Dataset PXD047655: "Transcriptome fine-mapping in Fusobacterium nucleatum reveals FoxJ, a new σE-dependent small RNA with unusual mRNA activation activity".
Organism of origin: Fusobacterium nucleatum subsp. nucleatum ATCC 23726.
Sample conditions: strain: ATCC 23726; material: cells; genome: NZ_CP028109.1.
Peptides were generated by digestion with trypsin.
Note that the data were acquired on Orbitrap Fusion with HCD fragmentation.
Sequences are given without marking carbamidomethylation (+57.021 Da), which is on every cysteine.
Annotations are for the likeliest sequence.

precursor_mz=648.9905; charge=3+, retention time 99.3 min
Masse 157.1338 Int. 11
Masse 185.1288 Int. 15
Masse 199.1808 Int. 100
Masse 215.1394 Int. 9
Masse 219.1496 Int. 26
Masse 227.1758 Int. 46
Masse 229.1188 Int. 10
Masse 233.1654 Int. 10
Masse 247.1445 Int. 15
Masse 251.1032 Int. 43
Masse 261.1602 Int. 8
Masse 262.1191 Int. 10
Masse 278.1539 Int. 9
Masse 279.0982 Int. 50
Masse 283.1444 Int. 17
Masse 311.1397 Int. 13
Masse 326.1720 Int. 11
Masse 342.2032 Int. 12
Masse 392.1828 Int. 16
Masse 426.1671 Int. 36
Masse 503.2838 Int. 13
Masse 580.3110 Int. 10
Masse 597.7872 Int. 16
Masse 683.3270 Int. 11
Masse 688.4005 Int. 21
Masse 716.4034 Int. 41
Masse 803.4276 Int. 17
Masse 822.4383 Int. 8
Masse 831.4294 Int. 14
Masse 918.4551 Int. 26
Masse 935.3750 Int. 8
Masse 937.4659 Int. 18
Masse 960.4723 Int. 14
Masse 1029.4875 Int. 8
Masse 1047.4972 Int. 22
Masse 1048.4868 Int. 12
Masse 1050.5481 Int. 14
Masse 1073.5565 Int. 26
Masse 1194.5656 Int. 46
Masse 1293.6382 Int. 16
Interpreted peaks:
y4	503.2838
y6	688.4005
y7	803.4276
y8	918.4551
y9	1047.4972
y10	1194.5656
y10^2	597.7872
y11	1293.6382
b2	227.1758
b3	342.2032
y9-H2O	1029.4875
a2	199.1808
internal FV-CO	219.1496
internal LD	229.1188
internal FV	247.1445
internal DY-CO	251.1032
internal DY	279.0982
internal YF-CO	283.1444
internal YF	311.1397
internal LDY	392.1828
internal DYF	426.1671
Best candidate: ILDYFVFEDDGKDQIK
How sure: 0.99
Molecular formula: C90H133N19O29
Calculated monoisotopic mass: 1943.9517 Da
Bonds covered: 9 of 15
Measured neutral mass: 1943.950 Da